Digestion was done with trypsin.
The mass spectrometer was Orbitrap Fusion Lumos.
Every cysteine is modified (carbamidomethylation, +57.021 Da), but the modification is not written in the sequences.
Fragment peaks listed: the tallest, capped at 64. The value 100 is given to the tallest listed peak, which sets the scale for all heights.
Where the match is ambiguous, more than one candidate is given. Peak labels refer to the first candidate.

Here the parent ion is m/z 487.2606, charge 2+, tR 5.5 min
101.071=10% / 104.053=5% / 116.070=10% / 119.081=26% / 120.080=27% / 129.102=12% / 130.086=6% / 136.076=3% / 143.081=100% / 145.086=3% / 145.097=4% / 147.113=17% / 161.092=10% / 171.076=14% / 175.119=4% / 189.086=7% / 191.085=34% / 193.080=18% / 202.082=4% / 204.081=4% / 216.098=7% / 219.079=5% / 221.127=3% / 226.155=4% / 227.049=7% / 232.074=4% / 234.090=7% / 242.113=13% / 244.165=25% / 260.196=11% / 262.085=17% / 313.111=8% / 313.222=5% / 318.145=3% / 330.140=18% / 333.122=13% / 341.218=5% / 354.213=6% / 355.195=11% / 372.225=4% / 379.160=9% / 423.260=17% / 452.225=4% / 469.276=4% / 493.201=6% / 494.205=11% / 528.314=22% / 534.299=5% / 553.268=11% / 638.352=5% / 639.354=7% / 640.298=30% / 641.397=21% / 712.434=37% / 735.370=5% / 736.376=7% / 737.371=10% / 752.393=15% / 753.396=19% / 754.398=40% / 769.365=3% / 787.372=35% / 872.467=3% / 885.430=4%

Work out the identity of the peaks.
m/z 147.113: y1 +K
m/z 244.165: y2 +P
m/z 372.225: y3 +Q
m/z 528.314: y5 +GV
m/z 641.397: y6 +L
m/z 712.434: y7 +A
m/z 872.467: y8 +C
m/z 262.085: b2 +TC
m/z 333.122: b3 +A
m/z 129.102: y1-H2O
m/z 130.086: y1-NH3
m/z 226.155: y2-H2O
m/z 354.213: y3-H2O
m/z 355.195: y3-NH3
m/z 234.090: a2
m/z 341.218: int ALGV
m/z 101.071: imm. Q

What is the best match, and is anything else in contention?
#1 TCALGVQPK [99%]

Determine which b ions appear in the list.
b2 and b3.

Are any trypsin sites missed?
No, none.

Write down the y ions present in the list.
y1, y2, y3, y5, y6, y7 and y8.

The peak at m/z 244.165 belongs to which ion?
The ion y2 gives the peak at m/z 244.165; it corresponds to the last 2 residues (PK), charge 1+.